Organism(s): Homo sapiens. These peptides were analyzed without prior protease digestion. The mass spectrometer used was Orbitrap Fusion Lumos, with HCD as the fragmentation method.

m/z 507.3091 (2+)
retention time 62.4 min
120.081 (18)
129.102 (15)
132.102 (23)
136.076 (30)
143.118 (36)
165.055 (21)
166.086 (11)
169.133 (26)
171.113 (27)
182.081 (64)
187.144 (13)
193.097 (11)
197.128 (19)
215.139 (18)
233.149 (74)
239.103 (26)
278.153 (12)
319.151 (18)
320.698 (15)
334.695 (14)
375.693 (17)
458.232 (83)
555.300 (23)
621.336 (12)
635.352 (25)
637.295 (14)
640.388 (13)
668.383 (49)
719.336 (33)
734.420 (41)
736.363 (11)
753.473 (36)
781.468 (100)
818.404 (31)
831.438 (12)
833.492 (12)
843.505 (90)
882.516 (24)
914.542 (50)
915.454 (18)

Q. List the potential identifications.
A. VANNRIITL
Assignment confidence: 99%
Lower-ranked matches: none found

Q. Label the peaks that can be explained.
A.
132.102: y1+
233.149: y2+
843.505: y7+
914.542: y8+
171.113: b2+
555.300: b5+
278.153: b5++
668.383: b6+
334.695: b6++
781.468: b7+
882.516: b8+
215.139: y2-H2O+
143.118: a2+
640.388: a6+
753.473: a7+
Probable co-eluting peptide: VPVESSHLF (2+, m/z 507.77): y1+ 166.086, b2+ 197.128, y6+ 719.336, b7+ 736.363, y7+ 818.404, y8+ 915.454